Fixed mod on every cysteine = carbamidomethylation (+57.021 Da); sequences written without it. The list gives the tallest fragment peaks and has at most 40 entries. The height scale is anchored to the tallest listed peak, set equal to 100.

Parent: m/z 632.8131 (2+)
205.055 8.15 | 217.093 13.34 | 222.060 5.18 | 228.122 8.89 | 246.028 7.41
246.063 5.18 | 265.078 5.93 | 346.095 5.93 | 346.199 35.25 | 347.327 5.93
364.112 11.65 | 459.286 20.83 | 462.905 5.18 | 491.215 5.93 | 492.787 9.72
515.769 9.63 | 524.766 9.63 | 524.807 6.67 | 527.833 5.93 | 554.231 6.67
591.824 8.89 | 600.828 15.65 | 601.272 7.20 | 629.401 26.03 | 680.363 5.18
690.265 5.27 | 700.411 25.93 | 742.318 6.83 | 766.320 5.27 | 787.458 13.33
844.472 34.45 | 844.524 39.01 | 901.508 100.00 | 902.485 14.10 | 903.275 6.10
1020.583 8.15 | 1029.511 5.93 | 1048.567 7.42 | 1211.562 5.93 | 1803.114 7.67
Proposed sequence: TDM(ox)GGSAAVLGAAK
Probability: 0.99
Modified residues: oxidation on M3
Molecular formula: C51H89N15O20S
Theoretical neutral mass: 1263.6129 Da
Precursor mass error: -1.0 ppm
Bond coverage: 8 of 13
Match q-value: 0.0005
From protein: Cytosol aminopeptidase domain-containing protein (COLO4_18809, A0A1R3J7R5)
Taxon: Corchorus olitorius
Residues the ladder does not order: T1-D2, A8-V9, G11-K14
Explained peaks: 346.199 = y4, 459.286 = y5, 629.401 = y7, 700.411 = y8, 787.458 = y9, 844.472 = y10, 901.508 = y11, 1048.567 = y12, 524.766 = y12^2, 364.112 = b3, 515.769 = y12-18^2, 346.095 = b3-18, 742.318 = b9-64

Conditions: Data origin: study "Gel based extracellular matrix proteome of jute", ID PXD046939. The sample derives from Corchorus olitorius. Conditions of this sample: strain: O-4; material: seedling. Digestion protease: trypsin. Mass spectrometer: TripleTOF 6600.